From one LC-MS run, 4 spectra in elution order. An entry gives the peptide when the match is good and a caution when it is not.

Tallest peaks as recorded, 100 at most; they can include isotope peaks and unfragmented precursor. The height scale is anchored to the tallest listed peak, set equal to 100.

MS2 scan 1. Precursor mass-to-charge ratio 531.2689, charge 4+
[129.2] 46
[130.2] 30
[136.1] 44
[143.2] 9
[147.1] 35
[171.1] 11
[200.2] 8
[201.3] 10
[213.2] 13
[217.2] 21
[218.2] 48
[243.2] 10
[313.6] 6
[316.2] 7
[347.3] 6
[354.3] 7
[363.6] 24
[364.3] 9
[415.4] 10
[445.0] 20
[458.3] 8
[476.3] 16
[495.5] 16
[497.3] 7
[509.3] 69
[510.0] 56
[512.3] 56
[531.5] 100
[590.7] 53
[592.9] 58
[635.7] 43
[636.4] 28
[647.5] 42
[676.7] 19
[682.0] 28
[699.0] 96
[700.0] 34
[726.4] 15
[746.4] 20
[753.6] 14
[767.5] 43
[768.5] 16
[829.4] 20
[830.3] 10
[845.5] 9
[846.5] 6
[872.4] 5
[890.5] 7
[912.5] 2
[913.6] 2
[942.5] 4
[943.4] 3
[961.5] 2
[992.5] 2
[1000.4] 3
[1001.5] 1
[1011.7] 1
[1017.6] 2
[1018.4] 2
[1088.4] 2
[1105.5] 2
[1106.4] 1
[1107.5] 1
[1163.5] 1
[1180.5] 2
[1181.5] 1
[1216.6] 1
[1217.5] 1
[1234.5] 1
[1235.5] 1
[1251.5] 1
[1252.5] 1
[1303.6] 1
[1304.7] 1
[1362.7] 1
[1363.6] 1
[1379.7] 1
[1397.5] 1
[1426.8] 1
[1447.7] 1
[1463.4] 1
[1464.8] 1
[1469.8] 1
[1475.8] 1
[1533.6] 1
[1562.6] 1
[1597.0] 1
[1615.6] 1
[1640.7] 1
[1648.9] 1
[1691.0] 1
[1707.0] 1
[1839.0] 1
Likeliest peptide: RRQNVAYEYLCHLEEAK
Assignment confidence: 0.90
Protein: Ras GTPase-activating-like protein IQGAP1 (IQGAP1, P46940); Protein positions: 35-51
Peaks accounted for:
699.0,b11^2
509.3,b8^2
592.9,b14^3
512.3,b12^3
590.7,b9^2
218.2,y2
129.2,a1 or y1-H2O
136.1,immonium Y
767.5,b12^2
635.7,b15^3
647.5,b10^2
147.1,y1
636.4,b5-H2O
829.4,y7
445.0,b7^2
476.3,y4
726.4,y6
201.3,y2-NH3
415.4,y7^2
830.3,y7 isotope
200.2,y2-H2O
458.3,y4-H2O
347.3,y3
942.5,y8
1000.4,b8-NH3
943.4,y8 isotope
1017.6,b8
1105.5,y9
1180.5,b9
1018.4,b8 isotope
1106.4,y9 isotope
1001.5,b8-NH3 isotope
1234.5,y10
1235.5,y10 isotope
1181.5,b9 isotope

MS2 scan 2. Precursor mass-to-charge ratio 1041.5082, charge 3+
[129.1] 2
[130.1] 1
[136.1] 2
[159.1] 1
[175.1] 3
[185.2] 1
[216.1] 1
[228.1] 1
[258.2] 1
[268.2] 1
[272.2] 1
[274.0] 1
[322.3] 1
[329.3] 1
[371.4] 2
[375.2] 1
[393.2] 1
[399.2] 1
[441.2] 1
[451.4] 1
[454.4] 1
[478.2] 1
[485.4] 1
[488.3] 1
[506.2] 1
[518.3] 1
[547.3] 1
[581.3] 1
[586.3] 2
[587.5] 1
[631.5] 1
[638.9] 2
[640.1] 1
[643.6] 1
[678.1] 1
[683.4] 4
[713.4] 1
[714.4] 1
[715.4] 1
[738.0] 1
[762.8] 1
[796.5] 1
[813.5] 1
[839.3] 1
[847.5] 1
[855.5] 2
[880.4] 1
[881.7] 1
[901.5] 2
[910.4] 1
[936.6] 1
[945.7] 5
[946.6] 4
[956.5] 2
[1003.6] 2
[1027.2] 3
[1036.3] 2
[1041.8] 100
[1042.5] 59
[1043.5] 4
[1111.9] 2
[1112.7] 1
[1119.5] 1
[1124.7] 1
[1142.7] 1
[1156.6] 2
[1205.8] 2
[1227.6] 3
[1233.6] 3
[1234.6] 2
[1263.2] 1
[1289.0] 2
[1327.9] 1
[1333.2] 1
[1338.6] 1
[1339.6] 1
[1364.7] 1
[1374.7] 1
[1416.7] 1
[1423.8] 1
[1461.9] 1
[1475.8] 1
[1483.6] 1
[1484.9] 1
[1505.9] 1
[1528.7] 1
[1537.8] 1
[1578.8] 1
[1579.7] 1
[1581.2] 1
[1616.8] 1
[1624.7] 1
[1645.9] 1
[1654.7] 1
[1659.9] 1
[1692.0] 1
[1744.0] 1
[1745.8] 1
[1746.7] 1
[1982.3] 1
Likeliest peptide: TNIIRDYLEDQQGGREFWPQEVWSR
Assignment confidence: 0.98
Protein: Squalene synthase (FDFT1, P37268); Protein positions: 214-238
Peaks accounted for:
945.7,y15^2
1233.6,b10
175.1,y1
1205.8,y19^2
136.1,immonium Y
1111.9,b18^2
1289.0,b21^2
901.5,y7
1263.2,y20^2
713.4,b6
329.3,b3
216.1,b2
547.3,y4
159.1,immonium W
881.7,y14^2
880.4,b15^2
581.3,b5-NH3
1338.6,b22^2
451.4,y7^2
1528.7,b13-H2O
1616.8,y13-NH3
1744.0,y14-H2O

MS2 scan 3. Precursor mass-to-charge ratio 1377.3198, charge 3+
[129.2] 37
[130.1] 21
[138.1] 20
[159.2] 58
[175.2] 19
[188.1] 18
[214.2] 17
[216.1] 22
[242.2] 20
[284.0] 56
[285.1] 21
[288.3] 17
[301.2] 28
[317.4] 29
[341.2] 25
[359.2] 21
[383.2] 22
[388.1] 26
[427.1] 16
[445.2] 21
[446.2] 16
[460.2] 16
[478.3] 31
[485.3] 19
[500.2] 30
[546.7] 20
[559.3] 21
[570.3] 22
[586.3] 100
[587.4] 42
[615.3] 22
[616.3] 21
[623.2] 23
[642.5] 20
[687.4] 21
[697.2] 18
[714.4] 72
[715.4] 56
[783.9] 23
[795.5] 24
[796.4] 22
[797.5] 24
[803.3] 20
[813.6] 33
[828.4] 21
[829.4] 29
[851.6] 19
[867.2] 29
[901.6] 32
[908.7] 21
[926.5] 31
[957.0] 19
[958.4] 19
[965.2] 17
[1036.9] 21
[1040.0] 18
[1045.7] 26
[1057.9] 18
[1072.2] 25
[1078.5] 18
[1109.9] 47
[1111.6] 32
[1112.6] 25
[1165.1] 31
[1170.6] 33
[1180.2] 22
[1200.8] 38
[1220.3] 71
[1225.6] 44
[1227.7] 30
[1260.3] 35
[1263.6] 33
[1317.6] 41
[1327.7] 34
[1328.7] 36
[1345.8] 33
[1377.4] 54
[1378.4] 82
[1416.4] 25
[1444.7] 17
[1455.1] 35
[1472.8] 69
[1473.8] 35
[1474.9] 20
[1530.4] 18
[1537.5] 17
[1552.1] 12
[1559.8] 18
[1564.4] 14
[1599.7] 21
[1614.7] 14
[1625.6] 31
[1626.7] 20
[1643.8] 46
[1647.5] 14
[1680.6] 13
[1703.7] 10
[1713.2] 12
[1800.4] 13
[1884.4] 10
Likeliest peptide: no reliable match

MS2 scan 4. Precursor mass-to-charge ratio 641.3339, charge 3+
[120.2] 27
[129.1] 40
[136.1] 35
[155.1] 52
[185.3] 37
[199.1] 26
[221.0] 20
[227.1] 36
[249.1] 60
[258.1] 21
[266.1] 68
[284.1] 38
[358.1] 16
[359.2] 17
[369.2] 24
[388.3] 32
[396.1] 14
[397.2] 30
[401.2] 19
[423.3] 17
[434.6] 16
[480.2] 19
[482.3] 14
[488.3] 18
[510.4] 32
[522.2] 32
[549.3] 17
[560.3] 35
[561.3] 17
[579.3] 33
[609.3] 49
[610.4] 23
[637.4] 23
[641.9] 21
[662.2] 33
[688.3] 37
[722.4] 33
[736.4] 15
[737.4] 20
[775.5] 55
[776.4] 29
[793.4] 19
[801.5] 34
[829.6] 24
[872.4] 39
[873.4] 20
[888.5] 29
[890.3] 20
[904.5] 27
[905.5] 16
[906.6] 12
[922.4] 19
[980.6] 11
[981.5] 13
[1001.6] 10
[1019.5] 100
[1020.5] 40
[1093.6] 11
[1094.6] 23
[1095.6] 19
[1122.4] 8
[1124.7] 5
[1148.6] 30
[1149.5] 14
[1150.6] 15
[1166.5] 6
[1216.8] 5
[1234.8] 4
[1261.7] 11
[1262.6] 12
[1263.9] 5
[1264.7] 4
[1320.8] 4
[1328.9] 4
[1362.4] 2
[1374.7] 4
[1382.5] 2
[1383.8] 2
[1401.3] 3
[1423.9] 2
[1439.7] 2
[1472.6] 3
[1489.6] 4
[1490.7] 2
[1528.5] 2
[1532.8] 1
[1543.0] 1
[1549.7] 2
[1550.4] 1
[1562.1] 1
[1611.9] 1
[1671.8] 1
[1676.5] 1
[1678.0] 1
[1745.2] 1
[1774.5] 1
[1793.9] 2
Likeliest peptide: unknown

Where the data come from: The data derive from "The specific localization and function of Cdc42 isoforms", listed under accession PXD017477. The sample originates from Homo sapiens. The study asks whether the two splice isoforms of CDC42, the ubiquitous (CDC42u) and the brain isoform (CDC42b), bind different partners. GFP-tagged constitutively active forms of each isoform, and a GFP-only control, were expressed in HEK cells and pulled down with GFP-Trap beads. Co-precipitated proteins were identified by LC-MS/MS with 4 replicates per condition. GFP-Trap pull-down from transfected HEK cell lysates, on-bead trypsin/LysC digestion, C18 StageTip desalting; nanoLC C18 50 cm, 100 min gradient, Orbitrap Fusion with HCD and ion-trap MS/MS; Sequest HT/Proteome Discoverer search results (.msf). Conditions of this sample: strain: HEK; material: cell lysate; extract: GFP-Trap immunoprecipitation, on-bead trypsin/LysC digest; time: 2 days after transfection. Protease for the digest: trypsin. Setup: Orbitrap Fusion, HCD. Low-resolution MS/MS; allow 0.5 m/z on fragment masses.